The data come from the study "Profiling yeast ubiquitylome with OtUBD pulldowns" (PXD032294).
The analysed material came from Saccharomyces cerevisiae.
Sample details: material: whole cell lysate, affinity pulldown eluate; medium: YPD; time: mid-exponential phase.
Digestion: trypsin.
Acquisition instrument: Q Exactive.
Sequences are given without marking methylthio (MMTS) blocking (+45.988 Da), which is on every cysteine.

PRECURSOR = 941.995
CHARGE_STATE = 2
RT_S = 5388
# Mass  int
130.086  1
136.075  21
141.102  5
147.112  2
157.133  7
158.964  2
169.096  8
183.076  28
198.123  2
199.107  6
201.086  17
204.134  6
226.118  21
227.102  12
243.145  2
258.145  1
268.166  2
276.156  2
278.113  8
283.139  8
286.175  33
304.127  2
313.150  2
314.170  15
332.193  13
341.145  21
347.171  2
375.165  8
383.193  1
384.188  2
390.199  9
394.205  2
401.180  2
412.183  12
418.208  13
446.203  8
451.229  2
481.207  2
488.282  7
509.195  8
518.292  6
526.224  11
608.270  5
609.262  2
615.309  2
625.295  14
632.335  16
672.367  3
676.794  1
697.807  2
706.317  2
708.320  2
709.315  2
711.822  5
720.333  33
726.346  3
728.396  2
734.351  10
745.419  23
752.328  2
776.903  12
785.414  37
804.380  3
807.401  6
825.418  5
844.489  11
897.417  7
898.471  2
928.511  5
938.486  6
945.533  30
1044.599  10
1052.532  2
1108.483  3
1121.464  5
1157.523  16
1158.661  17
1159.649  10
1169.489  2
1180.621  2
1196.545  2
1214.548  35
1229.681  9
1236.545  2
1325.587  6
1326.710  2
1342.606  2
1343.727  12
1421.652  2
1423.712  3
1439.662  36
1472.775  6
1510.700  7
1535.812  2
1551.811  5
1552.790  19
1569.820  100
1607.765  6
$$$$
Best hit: [Acetyl]-SAIPENANVTVLNKNEK (confidence 99%)
Calculated monoisotopic mass: 1881.9796 Da | Intensity explained: 54% | Bond coverage: 14 of 16 | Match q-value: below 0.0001 | Protein match: Nascent polypeptide-associated complex subunit alpha (EGD2, P38879) | Protein positions: 2-18 | Neutral mass: 1881.975 Da | Order not shown by the fragments: S1-A2, A7-N8
Peaks accounted for: 130.086 = y1-NH3 | 147.112 = y1 | 183.076 = b2-H2O | 199.107 = internal PE-CO | 201.086 = b2 | 227.102 = internal PE | 243.145 = internal NK | 258.145 = y2-H2O | 276.156 = y2 | 286.175 = a3 | 314.170 = b3 | 341.145 = internal PEN | 390.199 = y3 | 412.183 = internal PENA | 518.292 = y4 | 526.224 = internal PENAN | 615.309 = y5-NH3 | 625.295 = internal PENANV | 632.335 = y5 | 672.367 = y12++ | 708.320 = b7-NH3 | 728.396 = y6-NH3 | 745.419 = y6 | 776.903 = y14-NH3++ | 785.414 = y14++ | 844.489 = y7 | 928.511 = y8-NH3 | 945.533 = y8 | 1044.599 = y9 | 1229.681 = y11 | 1326.710 = y12-NH3 | 1343.727 = y12 | 1472.775 = y13 | 1551.811 = y14-H2O | 1552.790 = y14-NH3 | 1569.820 = y14